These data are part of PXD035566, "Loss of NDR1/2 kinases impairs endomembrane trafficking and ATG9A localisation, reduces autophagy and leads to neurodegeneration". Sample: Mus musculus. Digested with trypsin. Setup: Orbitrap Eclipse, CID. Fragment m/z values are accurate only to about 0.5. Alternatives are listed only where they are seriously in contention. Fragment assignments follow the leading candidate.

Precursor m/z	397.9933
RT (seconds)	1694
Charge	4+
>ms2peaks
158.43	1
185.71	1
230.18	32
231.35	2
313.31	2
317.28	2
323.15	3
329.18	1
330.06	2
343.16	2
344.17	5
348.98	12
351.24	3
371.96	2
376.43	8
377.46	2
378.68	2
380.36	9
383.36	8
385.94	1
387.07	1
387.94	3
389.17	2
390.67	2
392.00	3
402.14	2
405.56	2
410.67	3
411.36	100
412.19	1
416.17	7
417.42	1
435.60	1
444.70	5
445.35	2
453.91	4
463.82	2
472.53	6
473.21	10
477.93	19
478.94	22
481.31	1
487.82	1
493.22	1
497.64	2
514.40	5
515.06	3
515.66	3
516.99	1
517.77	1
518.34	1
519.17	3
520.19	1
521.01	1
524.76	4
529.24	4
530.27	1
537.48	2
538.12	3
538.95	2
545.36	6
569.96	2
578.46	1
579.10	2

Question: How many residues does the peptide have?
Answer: Peptide length = 9 residues.

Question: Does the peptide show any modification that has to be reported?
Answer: Yes, this peptide has a TMT 6/10/11-plex tag on the N-terminus and a TMT 6/10/11-plex tag on K9.

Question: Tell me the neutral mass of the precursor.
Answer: With 1.00728 as the proton mass, (m/z − 1.00728) × 4 = 1587.944 Da.

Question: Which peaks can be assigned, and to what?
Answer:
y1 376.43
y4++ 380.36
y6+++ 348.98
b1 317.28
b3 545.36
b6++ 473.21
y1 isotope 377.46

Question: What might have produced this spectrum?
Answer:
  [TMT6plex]-SVERENIRK[TMT6plex], probability 99%

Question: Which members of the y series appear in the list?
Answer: y1, y4 and y6.

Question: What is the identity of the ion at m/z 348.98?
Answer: m/z 348.98: y6+++, the last 6 residues (RENIRK), charge 3+.